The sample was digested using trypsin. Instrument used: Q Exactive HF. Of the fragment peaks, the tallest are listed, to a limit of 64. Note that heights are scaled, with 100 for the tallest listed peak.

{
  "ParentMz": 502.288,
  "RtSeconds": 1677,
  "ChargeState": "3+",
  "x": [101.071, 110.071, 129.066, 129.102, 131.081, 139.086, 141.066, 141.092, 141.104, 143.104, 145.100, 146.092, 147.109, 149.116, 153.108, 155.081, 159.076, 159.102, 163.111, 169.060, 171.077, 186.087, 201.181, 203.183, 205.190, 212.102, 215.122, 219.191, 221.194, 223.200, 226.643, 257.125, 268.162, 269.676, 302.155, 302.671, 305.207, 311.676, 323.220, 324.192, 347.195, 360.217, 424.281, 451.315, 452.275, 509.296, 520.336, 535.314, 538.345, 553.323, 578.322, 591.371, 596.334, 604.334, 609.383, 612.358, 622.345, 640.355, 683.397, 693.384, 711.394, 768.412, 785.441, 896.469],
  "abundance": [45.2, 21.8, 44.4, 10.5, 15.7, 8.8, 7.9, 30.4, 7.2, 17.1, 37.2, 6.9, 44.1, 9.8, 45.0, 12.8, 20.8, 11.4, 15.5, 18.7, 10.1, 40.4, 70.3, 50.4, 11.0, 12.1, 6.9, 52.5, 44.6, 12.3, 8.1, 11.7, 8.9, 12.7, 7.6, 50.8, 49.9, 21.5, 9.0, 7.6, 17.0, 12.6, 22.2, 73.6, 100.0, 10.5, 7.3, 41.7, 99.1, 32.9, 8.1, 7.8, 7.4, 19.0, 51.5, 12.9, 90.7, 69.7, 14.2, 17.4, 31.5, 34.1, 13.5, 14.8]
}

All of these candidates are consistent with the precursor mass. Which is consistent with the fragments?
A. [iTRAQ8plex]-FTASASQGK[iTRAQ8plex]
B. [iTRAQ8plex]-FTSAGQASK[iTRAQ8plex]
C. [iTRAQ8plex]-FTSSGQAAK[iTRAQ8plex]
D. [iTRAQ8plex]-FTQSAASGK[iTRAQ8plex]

Answer: B

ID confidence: very strong, 99%
Peak identities: 101.071 = imm Q | 129.066 = internal-AG | 131.081 = internal-SA-CO | 141.066 = internal-SA-H2O | 159.076 = internal-SA | 186.087 = internal-GQ | 269.676 = y2++ | 305.207 = cleaved tag | 360.217 = y4-H2O++ | 424.281 = a1 | 451.315 = y1 | 452.275 = b1 | 520.336 = y2-H2O | 535.314 = b2-H2O | 538.345 = y2 | 553.323 = b2 | 591.371 = y3-H2O | 609.383 = y3 | 612.358 = a3 | 622.345 = b3-H2O | 640.355 = b3 | 683.397 = a4 | 693.384 = b4-H2O | 711.394 = b4 | 768.412 = b5 | 896.469 = b6